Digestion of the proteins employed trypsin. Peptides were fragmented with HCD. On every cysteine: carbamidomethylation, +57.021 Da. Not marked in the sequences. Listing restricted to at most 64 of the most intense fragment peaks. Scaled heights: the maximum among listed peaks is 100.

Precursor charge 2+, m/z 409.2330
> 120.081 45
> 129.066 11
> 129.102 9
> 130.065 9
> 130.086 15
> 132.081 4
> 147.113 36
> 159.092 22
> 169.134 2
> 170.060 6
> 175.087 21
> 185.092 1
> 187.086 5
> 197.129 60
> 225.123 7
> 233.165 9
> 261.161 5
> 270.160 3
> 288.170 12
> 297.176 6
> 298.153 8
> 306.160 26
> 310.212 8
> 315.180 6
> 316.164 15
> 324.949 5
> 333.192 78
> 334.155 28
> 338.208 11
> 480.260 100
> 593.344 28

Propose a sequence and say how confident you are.
(pyro)-QIIFWK [probable, 95%]

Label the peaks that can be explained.
147.113	y(1)
333.192	y(2)
480.260	y(3)
593.344	y(4)
297.176	y(4)++
225.123	b(2)
338.208	b(3)
129.102	y(1)-H2O
130.086	y(1)-NH3
315.180	y(2)-H2O
316.164	y(2)-NH3
197.129	a(2)
310.212	a(3)
233.165	internal IF-CO
261.161	internal IF
306.160	internal FW-CO
334.155	internal FW
120.081	imm F
159.092	imm W